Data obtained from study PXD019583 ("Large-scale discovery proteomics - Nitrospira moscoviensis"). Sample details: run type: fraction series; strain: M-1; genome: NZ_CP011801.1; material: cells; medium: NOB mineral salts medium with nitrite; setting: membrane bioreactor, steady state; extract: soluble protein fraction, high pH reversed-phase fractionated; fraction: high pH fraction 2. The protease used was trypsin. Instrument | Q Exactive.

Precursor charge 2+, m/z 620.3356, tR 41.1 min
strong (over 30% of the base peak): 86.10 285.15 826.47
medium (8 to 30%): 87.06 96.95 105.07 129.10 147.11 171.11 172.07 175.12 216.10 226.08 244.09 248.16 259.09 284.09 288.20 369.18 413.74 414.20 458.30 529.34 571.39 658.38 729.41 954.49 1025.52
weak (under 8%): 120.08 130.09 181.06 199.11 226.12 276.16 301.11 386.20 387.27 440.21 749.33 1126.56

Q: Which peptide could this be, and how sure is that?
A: LGNEPAEAAVLR [confident]

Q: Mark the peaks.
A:
86.10: immonium L/I
87.06: immonium N
171.11: b2
172.07: internal-GN
175.12: y1
216.10: internal-NE-CO
226.08: internal-NE-H2O
244.09: internal-NE
285.15: b3
288.20: y2
301.11: internal-GNE
369.18: internal-PAEA
386.20: a4
387.27: y3
413.74: y8++
414.20: b4
440.21: internal-PAEAA
458.30: y4
529.34: y5
658.38: y6
729.41: y7
826.47: y8
1126.56: y11